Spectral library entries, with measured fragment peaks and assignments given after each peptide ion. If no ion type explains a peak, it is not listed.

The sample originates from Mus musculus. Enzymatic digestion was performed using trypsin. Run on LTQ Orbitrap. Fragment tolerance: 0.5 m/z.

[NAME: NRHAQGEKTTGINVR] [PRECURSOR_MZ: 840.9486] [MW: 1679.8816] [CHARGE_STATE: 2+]
(607.40;0.03)[b5] (659.52;0.03)[y6] (760.50;0.04)[y7] (776.50;0.04)[b7-NH3] (793.43;0.12)[b7] (832.15;0.28)[precursor-H2O^2+] (832.86;1.00)[precursor-NH3^2+] (888.56;0.09)[y8]
(889.67;0.05)[y8 isotope] (1074.54;0.03)[y10] (1273.72;0.04)[y12] (1410.69;0.10)[y13] (1411.84;0.08)[y13 isotope]
//
Match probability: 99%